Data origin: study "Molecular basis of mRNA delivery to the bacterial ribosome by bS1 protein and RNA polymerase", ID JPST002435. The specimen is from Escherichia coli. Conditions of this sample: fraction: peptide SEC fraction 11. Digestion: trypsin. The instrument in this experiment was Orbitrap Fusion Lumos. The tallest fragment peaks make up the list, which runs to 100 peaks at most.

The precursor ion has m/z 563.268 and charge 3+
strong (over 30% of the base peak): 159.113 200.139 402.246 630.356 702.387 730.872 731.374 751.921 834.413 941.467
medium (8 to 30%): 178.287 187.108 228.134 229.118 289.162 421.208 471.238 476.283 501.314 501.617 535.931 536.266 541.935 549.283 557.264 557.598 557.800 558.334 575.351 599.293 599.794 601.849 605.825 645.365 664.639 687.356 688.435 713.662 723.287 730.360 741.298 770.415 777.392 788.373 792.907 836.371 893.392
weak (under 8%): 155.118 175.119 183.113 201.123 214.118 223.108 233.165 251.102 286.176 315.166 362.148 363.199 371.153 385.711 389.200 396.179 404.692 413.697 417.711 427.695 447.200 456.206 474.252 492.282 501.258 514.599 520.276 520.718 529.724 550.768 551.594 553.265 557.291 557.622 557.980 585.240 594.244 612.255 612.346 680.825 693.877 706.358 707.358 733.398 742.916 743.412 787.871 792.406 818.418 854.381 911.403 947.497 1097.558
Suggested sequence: EM[Oxidation]AHQQIGM[Oxidation]EVLNR (firm)
Modifications: oxidation on M2 and oxidation on M9
Chemical formula: C68H114N22O24S2
Bond coverage: 9 of 13
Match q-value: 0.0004
Protein match: Translation initiation factor IF-3 (infC, P0A709)
Residues: 134-147
Taxon: Escherichia coli
Observed mass: 1686.782 Da
Residues the ladder does not order: E1-M2, A3-Q6
Identified fragments: 402.246 -> y3, 834.413 -> y7, 630.356 -> y5, 501.314 -> y4, 723.287 -> b6-H2O, 557.598 -> precursor-NH3+++, 471.238 -> y12+++, 557.264 -> precursor-H2O+++, 770.415 -> y7-CH4SO, 777.392 -> y6, 741.298 -> b6, 541.935 -> precursor-CH4SO+++, 836.371 -> b7-H2O, 893.392 -> b8-H2O, 289.162 -> y2, 175.119 -> y1, 362.148 -> b6-H2O++, 427.695 -> b7++, 389.200 -> y6++, 417.711 -> y7++, 371.153 -> b6++, 854.381 -> b7, 594.244 -> b10++, 447.200 -> b8-H2O++, 474.252 -> y8++, 529.724 -> b9++, 612.346 -> y5-H2O, 520.718 -> b9-H2O++, 456.206 -> b8++, 911.403 -> b8, 706.358 -> y12++, 585.240 -> b10-H2O++, 947.497 -> y8, 385.711 -> y7-CH4SO++